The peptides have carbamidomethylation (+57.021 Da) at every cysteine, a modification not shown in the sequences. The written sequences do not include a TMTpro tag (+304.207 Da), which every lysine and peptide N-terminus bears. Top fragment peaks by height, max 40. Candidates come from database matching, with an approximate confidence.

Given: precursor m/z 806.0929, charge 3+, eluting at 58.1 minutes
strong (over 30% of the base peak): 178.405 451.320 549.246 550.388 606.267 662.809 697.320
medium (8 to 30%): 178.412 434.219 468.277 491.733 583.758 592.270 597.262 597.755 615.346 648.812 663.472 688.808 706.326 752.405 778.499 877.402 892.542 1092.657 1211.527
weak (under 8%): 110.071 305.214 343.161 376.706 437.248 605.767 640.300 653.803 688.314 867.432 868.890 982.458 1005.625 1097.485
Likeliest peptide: YFHDDDNLSLNDLVK
How sure: 0.99
Next best: n/a
Modifications: only the fixed ones | Molecular formula: C96[13C]14H168N22[15N]4O34 | Precursor mass error: +0.1 ppm | Explained intensity: 80% | Protein match: CWF19-like protein 2 (CWF19L2, Q2TBE0) | Neutral mass: 2415.257 Da | Order not fixed by the main ion series: none
Ions assigned:
y_1	451.32
y_2	550.39
y_3	663.47
y_4	778.50
y_5	892.54
y_6	1005.63
y_7	1092.66
b_1	468.28
b_2	615.35
b_3	752.41
b_3^2	376.71
b_4	867.43
b_4^2	434.22
b_5	982.46
b_5^2	491.73
b_6	1097.49
b_6^2	549.25
b_7	1211.53
b_7^2	606.27
b_8^2	662.81
b_9^2	706.33
b_12^2	877.40
b_7-H2O^2	597.26
b_7-NH3^2	597.76
b_8-H2O^2	653.80
b_9-H2O^2	697.32
b_12-NH3^2	868.89
internal-DNL	343.16
immonium H	110.07
whole tag	305.21

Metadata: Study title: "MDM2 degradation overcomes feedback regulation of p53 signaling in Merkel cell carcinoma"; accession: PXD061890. Sample organism: Homo sapiens. The proteins had been digested by trypsin. Spectra from Orbitrap Fusion Lumos, fragmentation method HCD.